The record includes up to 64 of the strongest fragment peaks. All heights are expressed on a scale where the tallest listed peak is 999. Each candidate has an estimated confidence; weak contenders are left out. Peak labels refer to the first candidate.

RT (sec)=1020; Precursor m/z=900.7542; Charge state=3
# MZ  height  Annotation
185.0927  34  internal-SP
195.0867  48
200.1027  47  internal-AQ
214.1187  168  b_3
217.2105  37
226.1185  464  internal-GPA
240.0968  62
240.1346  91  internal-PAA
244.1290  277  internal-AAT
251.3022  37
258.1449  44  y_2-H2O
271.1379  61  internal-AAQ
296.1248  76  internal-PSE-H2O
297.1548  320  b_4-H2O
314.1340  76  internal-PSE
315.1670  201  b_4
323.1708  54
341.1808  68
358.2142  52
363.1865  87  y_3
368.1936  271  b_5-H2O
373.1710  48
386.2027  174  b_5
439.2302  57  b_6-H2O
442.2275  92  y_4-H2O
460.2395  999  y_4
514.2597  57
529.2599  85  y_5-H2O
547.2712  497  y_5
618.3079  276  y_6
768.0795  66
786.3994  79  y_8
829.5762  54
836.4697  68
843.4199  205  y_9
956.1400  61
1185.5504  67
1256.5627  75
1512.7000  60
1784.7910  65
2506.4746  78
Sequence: AAATAAQQQEGQRGSDEASGPAASPSEK (prob. 0.90)
Chemical formula: C107H174N36O46
Monoisotopic mass: 2699.2383 Da
Error: +0.9 ppm
Intensity explained: 82%
Bonds covered: 9 of 27
Protein match: E3 ubiquitin-protein ligase (LMXM_09_0740, E9AMS5)
Location: 1601-1628
Species: Leishmania mexicana
Observed mass: 2699.241 Da

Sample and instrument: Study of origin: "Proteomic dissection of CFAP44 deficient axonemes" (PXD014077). The material is from Leishmania mexicana MHOM/GT/2001/U1103. The digesting enzyme was trypsin. Instrument: Q Exactive, HCD.